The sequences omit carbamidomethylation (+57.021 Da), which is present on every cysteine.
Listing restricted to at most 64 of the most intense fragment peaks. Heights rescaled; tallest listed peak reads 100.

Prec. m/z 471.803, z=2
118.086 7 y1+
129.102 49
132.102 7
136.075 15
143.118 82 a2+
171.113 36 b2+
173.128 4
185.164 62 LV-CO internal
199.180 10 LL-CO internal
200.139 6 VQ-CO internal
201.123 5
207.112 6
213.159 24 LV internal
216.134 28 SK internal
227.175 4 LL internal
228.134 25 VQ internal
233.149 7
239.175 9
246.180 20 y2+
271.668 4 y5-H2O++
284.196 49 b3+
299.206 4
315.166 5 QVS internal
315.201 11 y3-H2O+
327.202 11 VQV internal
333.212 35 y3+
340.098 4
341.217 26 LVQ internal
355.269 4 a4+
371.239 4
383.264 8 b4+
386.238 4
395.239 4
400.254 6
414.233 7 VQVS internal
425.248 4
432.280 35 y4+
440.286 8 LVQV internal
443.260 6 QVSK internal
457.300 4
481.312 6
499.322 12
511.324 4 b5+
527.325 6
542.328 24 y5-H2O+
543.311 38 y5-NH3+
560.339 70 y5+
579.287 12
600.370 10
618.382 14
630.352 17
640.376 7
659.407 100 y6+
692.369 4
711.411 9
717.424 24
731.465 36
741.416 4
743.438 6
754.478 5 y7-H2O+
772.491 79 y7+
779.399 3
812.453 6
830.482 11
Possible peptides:
- GLLVQVSKV	99%
Molecular formula: C43H79N11O12
Share of listed intensity explained: 72%
Precursor neutral mass: 941.591 Da
Residues the ladder does not order: G1-L2

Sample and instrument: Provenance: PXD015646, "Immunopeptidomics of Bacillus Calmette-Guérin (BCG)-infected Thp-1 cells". Experimental condition: organism: Homo sapiens infected with Mycobacterium bovis BCG; strain: THP-1; material: macrophage-like cells (PMA-differentiated); treatment: infection with BCG-GFP; extract: HLA class I-bound peptides (W6/32 immunoprecipitation); fraction: pooled odd HPLC fractions. No protease was used to prepare these peptides. Run on Orbitrap Fusion Lumos.